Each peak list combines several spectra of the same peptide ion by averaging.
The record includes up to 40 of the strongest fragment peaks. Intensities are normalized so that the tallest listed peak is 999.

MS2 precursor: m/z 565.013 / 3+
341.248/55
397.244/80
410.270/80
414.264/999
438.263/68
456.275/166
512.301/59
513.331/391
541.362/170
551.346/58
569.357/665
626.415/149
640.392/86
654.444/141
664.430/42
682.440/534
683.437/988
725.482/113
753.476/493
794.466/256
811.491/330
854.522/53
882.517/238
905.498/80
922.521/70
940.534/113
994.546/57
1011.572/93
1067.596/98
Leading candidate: KIVDILAEQGIVPGIK - 99%
Monoisotopic mass: 1692.0186 Da
Explained intensity: 94%
Residues the ladder does not order: K1-V3, P13-K16
Peak identities: 414.264 -> y4; 513.331 -> y5; 626.415 -> y6; 683.437 -> y7; 811.491 -> y8; 940.534 -> y9; 1011.572 -> y10; 341.248 -> b3; 456.275 -> b4; 569.357 -> b5; 682.440 -> b6; 753.476 -> b7; 882.517 -> b8; 1067.596 -> b10; 794.466 -> y8-NH3; 922.521 -> y9-H2O; 994.546 -> y10-NH3; 438.263 -> b4-H2O; 551.346 -> b5-H2O; 664.430 -> b6-H2O; 541.362 -> a5; 654.444 -> a6; 725.482 -> a7; 854.522 -> a8

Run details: In terms of species, the sample is from Zea mays. Tandem mass spectra were obtained by CID.